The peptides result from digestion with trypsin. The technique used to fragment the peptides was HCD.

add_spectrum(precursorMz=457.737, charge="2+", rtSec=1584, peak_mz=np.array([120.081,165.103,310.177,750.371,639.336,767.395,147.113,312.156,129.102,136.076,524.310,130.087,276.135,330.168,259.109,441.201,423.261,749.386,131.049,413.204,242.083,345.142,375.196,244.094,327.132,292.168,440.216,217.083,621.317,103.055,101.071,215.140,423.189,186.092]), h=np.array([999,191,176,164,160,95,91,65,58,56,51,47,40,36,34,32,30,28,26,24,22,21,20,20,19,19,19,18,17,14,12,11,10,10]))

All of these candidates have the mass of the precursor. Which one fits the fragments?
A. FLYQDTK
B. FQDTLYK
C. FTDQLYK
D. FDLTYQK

The answer is B. The b and y ions that match come to 2 for A, 7 for B, 4 for C and 2 for D.

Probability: 99%
Peak assignments: 120.081 (imm F), 310.177 (y(2)), 750.371 (y(6)-17), 639.336 (y(5)), 767.395 (y(6)), 147.113 (y(1)), 312.156 (internal DTL-18), 129.102 (y(1)-18), 136.076 (imm Y), 524.310 (y(4)), 130.087 (y(1)-17), 276.135 (b(2)), 330.168 (internal DTL), 259.109 (b(2)-17), 423.261 (y(3)), 749.386 (y(6)-18), 345.142 (internal QDT), 375.196 (y(6)-18(2+)), 244.094 (internal QD), 327.132 (internal QDT-18), 292.168 (y(2)-18), 217.083 (internal DT), 101.071 (imm Q), 215.140 (internal TL)